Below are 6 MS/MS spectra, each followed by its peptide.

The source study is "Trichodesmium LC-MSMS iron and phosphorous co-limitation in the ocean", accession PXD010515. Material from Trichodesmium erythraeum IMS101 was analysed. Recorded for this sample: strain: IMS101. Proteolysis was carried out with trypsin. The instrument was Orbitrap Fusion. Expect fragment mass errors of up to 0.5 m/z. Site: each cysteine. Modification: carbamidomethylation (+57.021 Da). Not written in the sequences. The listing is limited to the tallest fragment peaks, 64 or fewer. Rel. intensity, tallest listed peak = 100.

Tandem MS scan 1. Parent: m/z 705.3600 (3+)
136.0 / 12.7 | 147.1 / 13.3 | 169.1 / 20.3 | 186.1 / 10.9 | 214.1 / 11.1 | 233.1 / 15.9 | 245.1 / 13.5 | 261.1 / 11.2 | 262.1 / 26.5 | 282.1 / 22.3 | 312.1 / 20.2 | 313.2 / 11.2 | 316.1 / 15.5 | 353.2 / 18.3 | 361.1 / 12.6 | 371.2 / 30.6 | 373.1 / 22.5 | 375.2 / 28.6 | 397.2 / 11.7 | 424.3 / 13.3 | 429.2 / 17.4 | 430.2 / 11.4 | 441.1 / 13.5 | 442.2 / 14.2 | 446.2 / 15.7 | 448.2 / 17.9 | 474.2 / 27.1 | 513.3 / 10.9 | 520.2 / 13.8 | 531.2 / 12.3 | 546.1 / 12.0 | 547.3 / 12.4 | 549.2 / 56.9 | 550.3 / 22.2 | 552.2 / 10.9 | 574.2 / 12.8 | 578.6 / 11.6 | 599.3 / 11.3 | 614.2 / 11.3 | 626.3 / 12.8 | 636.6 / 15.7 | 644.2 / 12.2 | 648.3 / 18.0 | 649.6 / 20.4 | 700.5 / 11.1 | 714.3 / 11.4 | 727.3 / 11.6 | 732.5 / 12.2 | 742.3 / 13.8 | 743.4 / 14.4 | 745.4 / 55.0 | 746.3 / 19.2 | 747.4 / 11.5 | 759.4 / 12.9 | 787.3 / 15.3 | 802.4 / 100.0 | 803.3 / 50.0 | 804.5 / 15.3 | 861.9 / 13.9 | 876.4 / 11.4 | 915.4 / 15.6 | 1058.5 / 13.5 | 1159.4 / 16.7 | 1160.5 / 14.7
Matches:
* IFNVVGEPVDELGPVGTEDK | high, 98%
Chemical formula: C94H148N22O33
Precursor mass error: +0.1 ppm
Bonds covered: 12 of 19
Precursor neutral mass: 2113.058 Da
Annotated peaks:
136.0 / 12.7 n/a | 147.1 / 13.3 y1 | 169.1 / 20.3 n/a | 186.1 / 10.9 n/a | 214.1 / 11.1 n/a | 233.1 / 15.9 a2 | 245.1 / 13.5 y2-NH3 | 261.1 / 11.2 b2 | 262.1 / 26.5 y2 | 282.1 / 22.3 n/a | 312.1 / 20.2 n/a | 313.2 / 11.2 n/a | 316.1 / 15.5 n/a | 353.2 / 18.3 n/a | 361.1 / 12.6 n/a | 371.2 / 30.6 n/a | 373.1 / 22.5 y3-H2O or y7^2 | 375.2 / 28.6 b3 | 397.2 / 11.7 n/a | 424.3 / 13.3 n/a | 429.2 / 17.4 n/a | 430.2 / 11.4 n/a | 441.1 / 13.5 n/a | 442.2 / 14.2 n/a | 446.2 / 15.7 a4 | 448.2 / 17.9 n/a | 474.2 / 27.1 b4 | 513.3 / 10.9 n/a | 520.2 / 13.8 n/a | 531.2 / 12.3 y5-H2O | 546.1 / 12.0 n/a | 547.3 / 12.4 n/a | 549.2 / 56.9 y5 | 550.3 / 22.2 y5+i | 552.2 / 10.9 n/a | 574.2 / 12.8 n/a | 578.6 / 11.6 n/a | 599.3 / 11.3 n/a | 614.2 / 11.3 n/a | 626.3 / 12.8 n/a | 636.6 / 15.7 n/a | 644.2 / 12.2 n/a | 648.3 / 18.0 y6 | 649.6 / 20.4 n/a | 700.5 / 11.1 n/a | 714.3 / 11.4 n/a | 727.3 / 11.6 y7-H2O | 732.5 / 12.2 n/a | 742.3 / 13.8 b7-NH3 | 743.4 / 14.4 n/a | 745.4 / 55.0 y7 | 746.3 / 19.2 y7+i | 747.4 / 11.5 n/a | 759.4 / 12.9 b7 | 787.3 / 15.3 n/a | 802.4 / 100.0 y8 | 803.3 / 50.0 y8+i | 804.5 / 15.3 n/a | 861.9 / 13.9 n/a | 876.4 / 11.4 n/a | 915.4 / 15.6 y9 | 1058.5 / 13.5 n/a | 1159.4 / 16.7 y11 | 1160.5 / 14.7 y11+i

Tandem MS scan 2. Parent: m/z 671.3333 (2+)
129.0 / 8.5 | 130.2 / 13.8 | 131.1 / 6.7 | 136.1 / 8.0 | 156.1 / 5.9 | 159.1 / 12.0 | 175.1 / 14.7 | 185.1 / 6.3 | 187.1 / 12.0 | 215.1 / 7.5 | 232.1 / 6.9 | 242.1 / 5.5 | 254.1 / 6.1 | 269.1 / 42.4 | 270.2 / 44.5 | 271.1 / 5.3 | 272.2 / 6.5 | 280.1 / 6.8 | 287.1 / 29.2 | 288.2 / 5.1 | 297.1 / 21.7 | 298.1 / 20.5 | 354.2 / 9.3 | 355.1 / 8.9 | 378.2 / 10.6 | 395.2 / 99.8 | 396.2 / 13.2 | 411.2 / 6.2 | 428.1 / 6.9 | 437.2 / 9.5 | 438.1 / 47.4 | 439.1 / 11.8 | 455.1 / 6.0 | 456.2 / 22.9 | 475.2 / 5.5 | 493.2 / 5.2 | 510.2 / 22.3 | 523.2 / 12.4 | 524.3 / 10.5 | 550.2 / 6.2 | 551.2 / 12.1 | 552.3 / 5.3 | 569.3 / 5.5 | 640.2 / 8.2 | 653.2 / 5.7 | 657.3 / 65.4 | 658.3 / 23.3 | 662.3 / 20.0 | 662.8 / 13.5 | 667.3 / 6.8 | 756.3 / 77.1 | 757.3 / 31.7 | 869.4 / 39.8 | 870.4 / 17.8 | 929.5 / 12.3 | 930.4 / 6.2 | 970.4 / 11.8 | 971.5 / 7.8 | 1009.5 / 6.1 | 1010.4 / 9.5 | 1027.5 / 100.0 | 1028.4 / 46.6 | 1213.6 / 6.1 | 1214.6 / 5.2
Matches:
* QWGTLVFDYGR | high, 99%
Chemical formula: C63H88N16O17
Precursor mass error: +0.5 ppm
Bonds covered: 10 of 10
Precursor neutral mass: 1340.652 Da
Annotated peaks:
129.0 / 8.5 n/a | 130.2 / 13.8 n/a | 131.1 / 6.7 n/a | 136.1 / 8.0 Imm-Y | 156.1 / 5.9 n/a | 159.1 / 12.0 Imm-W | 175.1 / 14.7 y1 | 185.1 / 6.3 n/a | 187.1 / 12.0 n/a | 215.1 / 7.5 y2-NH3 | 232.1 / 6.9 y2 | 242.1 / 5.5 n/a | 254.1 / 6.1 n/a | 269.1 / 42.4 n/a | 270.2 / 44.5 n/a | 271.1 / 5.3 n/a | 272.2 / 6.5 n/a | 280.1 / 6.8 n/a | 287.1 / 29.2 a2 | 288.2 / 5.1 n/a | 297.1 / 21.7 b2-H2O | 298.1 / 20.5 n/a | 354.2 / 9.3 b3-H2O | 355.1 / 8.9 n/a | 378.2 / 10.6 y3-NH3 | 395.2 / 99.8 y3 | 396.2 / 13.2 y3+i | 411.2 / 6.2 n/a | 428.1 / 6.9 n/a | 437.2 / 9.5 n/a | 438.1 / 47.4 n/a | 439.1 / 11.8 n/a | 455.1 / 6.0 b4-H2O | 456.2 / 22.9 b4-NH3 | 475.2 / 5.5 n/a | 493.2 / 5.2 y4-NH3 | 510.2 / 22.3 y4 | 523.2 / 12.4 n/a | 524.3 / 10.5 n/a | 550.2 / 6.2 n/a | 551.2 / 12.1 n/a | 552.3 / 5.3 n/a | 569.3 / 5.5 b5-NH3 | 640.2 / 8.2 y5-NH3 | 653.2 / 5.7 n/a | 657.3 / 65.4 y5 | 658.3 / 23.3 y5+i | 662.3 / 20.0 parent-H2O^2 | 662.8 / 13.5 n/a | 667.3 / 6.8 b6-H2O | 756.3 / 77.1 y6 | 757.3 / 31.7 y6+i | 869.4 / 39.8 y7 | 870.4 / 17.8 y7+i | 929.5 / 12.3 b8-H2O | 930.4 / 6.2 n/a | 970.4 / 11.8 y8 | 971.5 / 7.8 y8+i | 1009.5 / 6.1 y9-H2O | 1010.4 / 9.5 y9-NH3 | 1027.5 / 100.0 y9 | 1028.4 / 46.6 y9+i | 1213.6 / 6.1 y10 | 1214.6 / 5.2 y10+i

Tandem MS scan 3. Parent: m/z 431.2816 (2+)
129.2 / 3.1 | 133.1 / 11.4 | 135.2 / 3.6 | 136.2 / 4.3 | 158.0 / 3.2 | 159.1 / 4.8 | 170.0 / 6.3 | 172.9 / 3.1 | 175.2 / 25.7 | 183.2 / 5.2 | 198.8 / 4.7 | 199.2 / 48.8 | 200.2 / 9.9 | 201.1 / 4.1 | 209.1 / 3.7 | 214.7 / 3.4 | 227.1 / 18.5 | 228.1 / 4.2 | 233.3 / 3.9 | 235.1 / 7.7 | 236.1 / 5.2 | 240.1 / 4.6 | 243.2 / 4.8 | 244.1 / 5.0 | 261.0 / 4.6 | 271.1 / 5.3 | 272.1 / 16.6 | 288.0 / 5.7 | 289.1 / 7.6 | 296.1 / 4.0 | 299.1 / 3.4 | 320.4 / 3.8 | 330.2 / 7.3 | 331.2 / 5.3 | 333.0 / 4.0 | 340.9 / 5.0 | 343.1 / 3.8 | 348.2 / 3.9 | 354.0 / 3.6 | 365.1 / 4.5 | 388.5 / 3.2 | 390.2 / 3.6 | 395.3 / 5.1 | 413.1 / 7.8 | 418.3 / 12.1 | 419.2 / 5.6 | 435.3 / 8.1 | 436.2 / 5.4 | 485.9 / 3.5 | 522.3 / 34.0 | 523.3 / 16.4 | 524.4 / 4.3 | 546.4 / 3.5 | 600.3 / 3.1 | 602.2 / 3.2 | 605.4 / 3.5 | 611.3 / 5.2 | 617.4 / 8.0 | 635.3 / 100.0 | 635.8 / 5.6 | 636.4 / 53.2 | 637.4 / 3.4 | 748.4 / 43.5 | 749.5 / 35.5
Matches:
* ILLSFIR | high, 99%
Chemical formula: C42H72N10O9
Precursor mass error: +0.3 ppm
Bonds covered: 6 of 6
Precursor neutral mass: 860.549 Da
Annotated peaks:
129.2 / 3.1 n/a | 133.1 / 11.4 n/a | 135.2 / 3.6 n/a | 136.2 / 4.3 n/a | 158.0 / 3.2 n/a | 159.1 / 4.8 n/a | 170.0 / 6.3 n/a | 172.9 / 3.1 n/a | 175.2 / 25.7 y1 | 183.2 / 5.2 n/a | 198.8 / 4.7 n/a | 199.2 / 48.8 a2 | 200.2 / 9.9 n/a | 201.1 / 4.1 n/a | 209.1 / 3.7 b2-H2O | 214.7 / 3.4 n/a | 227.1 / 18.5 b2 | 228.1 / 4.2 n/a | 233.3 / 3.9 n/a | 235.1 / 7.7 n/a | 236.1 / 5.2 n/a | 240.1 / 4.6 n/a | 243.2 / 4.8 n/a | 244.1 / 5.0 n/a | 261.0 / 4.6 n/a | 271.1 / 5.3 y2-NH3 | 272.1 / 16.6 n/a | 288.0 / 5.7 y2 | 289.1 / 7.6 n/a | 296.1 / 4.0 n/a | 299.1 / 3.4 n/a | 320.4 / 3.8 n/a | 330.2 / 7.3 n/a | 331.2 / 5.3 n/a | 333.0 / 4.0 n/a | 340.9 / 5.0 n/a | 343.1 / 3.8 n/a | 348.2 / 3.9 n/a | 354.0 / 3.6 n/a | 365.1 / 4.5 n/a | 388.5 / 3.2 n/a | 390.2 / 3.6 n/a | 395.3 / 5.1 n/a | 413.1 / 7.8 n/a | 418.3 / 12.1 y3-NH3 | 419.2 / 5.6 n/a | 435.3 / 8.1 y3 | 436.2 / 5.4 n/a | 485.9 / 3.5 n/a | 522.3 / 34.0 y4 | 523.3 / 16.4 n/a | 524.4 / 4.3 n/a | 546.4 / 3.5 n/a | 600.3 / 3.1 n/a | 602.2 / 3.2 n/a | 605.4 / 3.5 n/a | 611.3 / 5.2 n/a | 617.4 / 8.0 y5-H2O | 635.3 / 100.0 y5 | 635.8 / 5.6 n/a | 636.4 / 53.2 n/a | 637.4 / 3.4 n/a | 748.4 / 43.5 y6 | 749.5 / 35.5 n/a

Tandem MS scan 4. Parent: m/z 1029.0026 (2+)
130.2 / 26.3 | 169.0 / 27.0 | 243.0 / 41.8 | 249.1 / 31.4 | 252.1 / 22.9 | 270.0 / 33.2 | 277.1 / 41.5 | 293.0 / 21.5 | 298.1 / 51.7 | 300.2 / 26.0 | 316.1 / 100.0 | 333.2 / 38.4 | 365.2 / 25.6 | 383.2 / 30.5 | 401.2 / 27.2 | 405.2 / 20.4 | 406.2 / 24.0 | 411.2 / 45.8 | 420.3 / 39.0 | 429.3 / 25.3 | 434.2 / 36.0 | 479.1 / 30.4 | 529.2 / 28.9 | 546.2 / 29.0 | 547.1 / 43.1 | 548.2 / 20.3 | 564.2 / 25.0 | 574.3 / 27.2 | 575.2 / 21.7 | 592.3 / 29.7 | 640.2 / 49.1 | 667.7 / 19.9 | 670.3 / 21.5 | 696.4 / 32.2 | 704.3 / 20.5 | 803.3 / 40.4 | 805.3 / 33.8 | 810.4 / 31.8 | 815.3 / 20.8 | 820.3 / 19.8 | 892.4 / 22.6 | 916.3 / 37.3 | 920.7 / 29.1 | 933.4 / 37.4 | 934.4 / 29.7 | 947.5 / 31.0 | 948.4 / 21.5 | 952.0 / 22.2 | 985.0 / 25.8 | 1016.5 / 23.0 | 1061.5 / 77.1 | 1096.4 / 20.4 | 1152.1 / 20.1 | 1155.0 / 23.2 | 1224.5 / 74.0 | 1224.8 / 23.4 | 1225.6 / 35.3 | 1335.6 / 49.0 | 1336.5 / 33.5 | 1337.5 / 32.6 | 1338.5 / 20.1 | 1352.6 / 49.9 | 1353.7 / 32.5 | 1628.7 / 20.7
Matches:
* EGEIYLQYNHNYLSSVK | high, 99%
Chemical formula: C93H137N23O30
Precursor mass error: +0.2 ppm
Bonds covered: 11 of 16
Precursor neutral mass: 2055.991 Da
Annotated peaks:
130.2 / 26.3 n/a | 169.0 / 27.0 b2-H2O | 243.0 / 41.8 n/a | 249.1 / 31.4 n/a | 252.1 / 22.9 n/a | 270.0 / 33.2 n/a | 277.1 / 41.5 n/a | 293.0 / 21.5 n/a | 298.1 / 51.7 b3-H2O | 300.2 / 26.0 n/a | 316.1 / 100.0 b3 | 333.2 / 38.4 y3 | 365.2 / 25.6 n/a | 383.2 / 30.5 n/a | 401.2 / 27.2 a4 | 405.2 / 20.4 n/a | 406.2 / 24.0 n/a | 411.2 / 45.8 b4-H2O | 420.3 / 39.0 y4 | 429.3 / 25.3 b4 | 434.2 / 36.0 n/a | 479.1 / 30.4 n/a | 529.2 / 28.9 n/a | 546.2 / 29.0 n/a | 547.1 / 43.1 n/a | 548.2 / 20.3 n/a | 564.2 / 25.0 a5 | 574.3 / 27.2 b5-H2O | 575.2 / 21.7 n/a | 592.3 / 29.7 b5 | 640.2 / 49.1 n/a | 667.7 / 19.9 n/a | 670.3 / 21.5 n/a | 696.4 / 32.2 y6 | 704.3 / 20.5 n/a | 803.3 / 40.4 n/a | 805.3 / 33.8 n/a | 810.4 / 31.8 y7 | 815.3 / 20.8 b7-H2O | 820.3 / 19.8 n/a | 892.4 / 22.6 n/a | 916.3 / 37.3 n/a | 920.7 / 29.1 n/a | 933.4 / 37.4 n/a | 934.4 / 29.7 n/a | 947.5 / 31.0 y8 | 948.4 / 21.5 y8+i | 952.0 / 22.2 n/a | 985.0 / 25.8 n/a | 1016.5 / 23.0 n/a | 1061.5 / 77.1 y9 | 1096.4 / 20.4 n/a | 1152.1 / 20.1 n/a | 1155.0 / 23.2 n/a | 1224.5 / 74.0 y10 | 1224.8 / 23.4 n/a | 1225.6 / 35.3 n/a | 1335.6 / 49.0 n/a | 1336.5 / 33.5 n/a | 1337.5 / 32.6 n/a | 1338.5 / 20.1 n/a | 1352.6 / 49.9 y11 | 1353.7 / 32.5 y11+i | 1628.7 / 20.7 y13

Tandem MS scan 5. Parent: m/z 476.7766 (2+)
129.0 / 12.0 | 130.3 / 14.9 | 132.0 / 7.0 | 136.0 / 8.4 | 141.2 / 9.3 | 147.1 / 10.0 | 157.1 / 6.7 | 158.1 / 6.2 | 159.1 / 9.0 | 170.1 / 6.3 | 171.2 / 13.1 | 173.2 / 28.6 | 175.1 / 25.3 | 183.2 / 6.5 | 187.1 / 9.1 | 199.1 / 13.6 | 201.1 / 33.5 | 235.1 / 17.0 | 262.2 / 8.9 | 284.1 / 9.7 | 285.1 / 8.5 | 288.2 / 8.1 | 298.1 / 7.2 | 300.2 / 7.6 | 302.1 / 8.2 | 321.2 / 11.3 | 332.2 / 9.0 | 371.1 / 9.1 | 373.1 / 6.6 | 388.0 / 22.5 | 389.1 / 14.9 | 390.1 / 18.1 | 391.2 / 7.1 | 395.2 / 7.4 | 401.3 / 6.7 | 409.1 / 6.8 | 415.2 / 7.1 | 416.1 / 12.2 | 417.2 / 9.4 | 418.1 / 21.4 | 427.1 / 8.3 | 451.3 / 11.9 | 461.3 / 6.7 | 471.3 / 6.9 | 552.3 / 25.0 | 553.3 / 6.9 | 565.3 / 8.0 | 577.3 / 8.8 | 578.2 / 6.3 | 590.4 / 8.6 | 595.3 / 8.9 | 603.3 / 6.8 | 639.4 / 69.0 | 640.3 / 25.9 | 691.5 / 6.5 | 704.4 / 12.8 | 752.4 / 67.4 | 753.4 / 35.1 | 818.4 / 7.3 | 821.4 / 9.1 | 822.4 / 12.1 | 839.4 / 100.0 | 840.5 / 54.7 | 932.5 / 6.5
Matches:
* ISLSTIYR | high, 99%
Chemical formula: C43H73N11O13
Precursor mass error: -0.3 ppm
Bonds covered: 6 of 7
Precursor neutral mass: 951.539 Da
Annotated peaks:
129.0 / 12.0 n/a | 130.3 / 14.9 n/a | 132.0 / 7.0 n/a | 136.0 / 8.4 Imm-Y | 141.2 / 9.3 n/a | 147.1 / 10.0 n/a | 157.1 / 6.7 y1-H2O | 158.1 / 6.2 n/a | 159.1 / 9.0 n/a | 170.1 / 6.3 n/a | 171.2 / 13.1 n/a | 173.2 / 28.6 a2 | 175.1 / 25.3 y1 | 183.2 / 6.5 b2-H2O | 187.1 / 9.1 n/a | 199.1 / 13.6 n/a | 201.1 / 33.5 b2 | 235.1 / 17.0 n/a | 262.2 / 8.9 n/a | 284.1 / 9.7 n/a | 285.1 / 8.5 n/a | 288.2 / 8.1 n/a | 298.1 / 7.2 n/a | 300.2 / 7.6 n/a | 302.1 / 8.2 n/a | 321.2 / 11.3 y2-NH3 | 332.2 / 9.0 n/a | 371.1 / 9.1 n/a | 373.1 / 6.6 n/a | 388.0 / 22.5 n/a | 389.1 / 14.9 n/a | 390.1 / 18.1 n/a | 391.2 / 7.1 n/a | 395.2 / 7.4 n/a | 401.3 / 6.7 b4 | 409.1 / 6.8 n/a | 415.2 / 7.1 n/a | 416.1 / 12.2 n/a | 417.2 / 9.4 n/a | 418.1 / 21.4 n/a | 427.1 / 8.3 n/a | 451.3 / 11.9 y3 | 461.3 / 6.7 n/a | 471.3 / 6.9 n/a | 552.3 / 25.0 y4 | 553.3 / 6.9 y4+i | 565.3 / 8.0 n/a | 577.3 / 8.8 n/a | 578.2 / 6.3 n/a | 590.4 / 8.6 n/a | 595.3 / 8.9 n/a | 603.3 / 6.8 n/a | 639.4 / 69.0 y5 | 640.3 / 25.9 y5+i | 691.5 / 6.5 n/a | 704.4 / 12.8 n/a | 752.4 / 67.4 y6 | 753.4 / 35.1 y6+i | 818.4 / 7.3 n/a | 821.4 / 9.1 y7-H2O | 822.4 / 12.1 y7-NH3 | 839.4 / 100.0 y7 | 840.5 / 54.7 y7+i | 932.5 / 6.5 n/a

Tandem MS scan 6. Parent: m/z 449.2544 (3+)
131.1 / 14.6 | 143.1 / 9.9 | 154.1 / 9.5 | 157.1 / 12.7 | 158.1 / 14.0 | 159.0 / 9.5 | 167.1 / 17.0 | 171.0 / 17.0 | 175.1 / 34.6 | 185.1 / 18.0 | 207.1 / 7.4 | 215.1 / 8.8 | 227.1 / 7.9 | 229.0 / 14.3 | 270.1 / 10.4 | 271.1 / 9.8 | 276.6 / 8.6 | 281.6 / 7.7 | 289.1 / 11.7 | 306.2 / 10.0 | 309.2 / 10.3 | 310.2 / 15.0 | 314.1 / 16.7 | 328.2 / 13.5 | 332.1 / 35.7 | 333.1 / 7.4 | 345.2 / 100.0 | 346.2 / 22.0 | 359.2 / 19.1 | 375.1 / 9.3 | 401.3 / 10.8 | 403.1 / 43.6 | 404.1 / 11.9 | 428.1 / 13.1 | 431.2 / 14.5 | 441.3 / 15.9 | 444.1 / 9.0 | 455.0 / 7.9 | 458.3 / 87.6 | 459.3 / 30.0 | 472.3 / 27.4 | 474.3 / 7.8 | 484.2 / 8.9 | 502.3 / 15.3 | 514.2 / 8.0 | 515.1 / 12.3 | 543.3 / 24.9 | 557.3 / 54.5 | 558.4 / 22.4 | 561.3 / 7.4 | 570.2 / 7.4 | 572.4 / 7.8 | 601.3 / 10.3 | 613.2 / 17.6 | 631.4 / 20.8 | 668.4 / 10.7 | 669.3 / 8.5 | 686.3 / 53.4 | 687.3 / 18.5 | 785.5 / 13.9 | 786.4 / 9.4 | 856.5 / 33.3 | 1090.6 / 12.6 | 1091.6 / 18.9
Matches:
* ASPSFAVEVLGLR | high, 99%
Chemical formula: C61H100N16O18
Precursor mass error: +0.9 ppm
Bonds covered: 9 of 12
Precursor neutral mass: 1344.741 Da
Annotated peaks:
131.1 / 14.6 a2 | 143.1 / 9.9 n/a | 154.1 / 9.5 n/a | 157.1 / 12.7 y1-H2O | 158.1 / 14.0 y1-NH3 | 159.0 / 9.5 n/a | 167.1 / 17.0 n/a | 171.0 / 17.0 n/a | 175.1 / 34.6 y1 | 185.1 / 18.0 n/a | 207.1 / 7.4 n/a | 215.1 / 8.8 n/a | 227.1 / 7.9 n/a | 229.0 / 14.3 n/a | 270.1 / 10.4 n/a | 271.1 / 9.8 n/a | 276.6 / 8.6 n/a | 281.6 / 7.7 b6^2 | 289.1 / 11.7 n/a | 306.2 / 10.0 n/a | 309.2 / 10.3 n/a | 310.2 / 15.0 n/a | 314.1 / 16.7 n/a | 328.2 / 13.5 y3-NH3 | 332.1 / 35.7 n/a | 333.1 / 7.4 n/a | 345.2 / 100.0 y3 | 346.2 / 22.0 n/a | 359.2 / 19.1 n/a | 375.1 / 9.3 n/a | 401.3 / 10.8 n/a | 403.1 / 43.6 n/a | 404.1 / 11.9 n/a | 428.1 / 13.1 n/a | 431.2 / 14.5 n/a | 441.3 / 15.9 y4-NH3 | 444.1 / 9.0 n/a | 455.0 / 7.9 n/a | 458.3 / 87.6 y4 | 459.3 / 30.0 y4+i | 472.3 / 27.4 n/a | 474.3 / 7.8 n/a | 484.2 / 8.9 n/a | 502.3 / 15.3 y9^2 | 514.2 / 8.0 n/a | 515.1 / 12.3 n/a | 543.3 / 24.9 b6-H2O | 557.3 / 54.5 y5 | 558.4 / 22.4 y5+i | 561.3 / 7.4 b6 | 570.2 / 7.4 n/a | 572.4 / 7.8 n/a | 601.3 / 10.3 n/a | 613.2 / 17.6 n/a | 631.4 / 20.8 n/a | 668.4 / 10.7 y6-H2O | 669.3 / 8.5 n/a | 686.3 / 53.4 y6 | 687.3 / 18.5 y6+i | 785.5 / 13.9 y7 | 786.4 / 9.4 n/a | 856.5 / 33.3 y8 | 1090.6 / 12.6 y10 | 1091.6 / 18.9 n/a